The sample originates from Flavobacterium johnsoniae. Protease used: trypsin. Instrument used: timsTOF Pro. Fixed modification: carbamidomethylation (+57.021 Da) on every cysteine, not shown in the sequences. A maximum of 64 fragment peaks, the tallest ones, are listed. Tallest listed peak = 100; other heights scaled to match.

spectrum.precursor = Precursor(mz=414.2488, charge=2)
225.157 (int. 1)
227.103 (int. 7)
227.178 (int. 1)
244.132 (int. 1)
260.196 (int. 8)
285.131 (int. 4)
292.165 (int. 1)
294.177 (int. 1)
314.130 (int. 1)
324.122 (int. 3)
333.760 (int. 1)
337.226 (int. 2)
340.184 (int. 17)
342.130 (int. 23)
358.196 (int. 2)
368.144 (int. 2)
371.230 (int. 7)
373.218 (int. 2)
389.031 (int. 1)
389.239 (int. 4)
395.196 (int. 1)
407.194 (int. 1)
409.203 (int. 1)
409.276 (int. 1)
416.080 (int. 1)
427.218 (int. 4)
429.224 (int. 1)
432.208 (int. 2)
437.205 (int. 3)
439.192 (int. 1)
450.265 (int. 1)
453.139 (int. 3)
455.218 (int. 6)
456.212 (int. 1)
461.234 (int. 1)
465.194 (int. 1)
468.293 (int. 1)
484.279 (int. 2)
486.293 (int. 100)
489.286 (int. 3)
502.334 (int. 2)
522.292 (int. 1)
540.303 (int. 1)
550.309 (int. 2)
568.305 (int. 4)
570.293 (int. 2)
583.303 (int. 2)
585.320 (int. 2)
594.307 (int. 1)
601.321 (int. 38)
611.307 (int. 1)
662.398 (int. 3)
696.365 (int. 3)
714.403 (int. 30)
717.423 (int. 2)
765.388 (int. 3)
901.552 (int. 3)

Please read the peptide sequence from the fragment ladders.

At charge 2+, a precursor m/z of 414.2488 gives a neutral mass of 826.483 Da.

Here is the y series, read from the C-terminus and starting from water plus a proton (19.018):
y2 260.196: +241.178 = a gap, perhaps K + L/I
y3 389.239: +129.043 = E
y4 486.293: +97.054 = P
y5 601.321: +115.028 = D
y6 714.403: +113.082 = L/I
Beyond the last y ion, up to the whole peptide (MH+): 113.09 = L/I

b series, N-terminal end first, starting from the mass of a proton (1.007):
b2 227.178: +226.171 = maybe L/I + L/I
b? 568.305: +341.127 = unidentified residues
From the last b ion up to MH+ less water: 241.17 = a gap, perhaps K + L/I

Partial sequence: LLDPE(241.178 Da). L stands for leucine or isoleucine, which have the same mass.

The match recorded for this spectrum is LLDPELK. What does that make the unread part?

Gap 241.178 -> LK (241.179)
Calculated mass 826.480 Da; observed 826.483 Da.

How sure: confident
Interpreted peaks:
PE internal 227.103
b2 227.178
y2 260.196
DPE-H2O internal 324.122
DPE internal 342.130
y3-H2O 371.230
y3 389.239
LDPE internal 455.218
y4 486.293
a5 540.303
b5 568.305
y5-H2O 583.303
y5 601.321
y6 714.403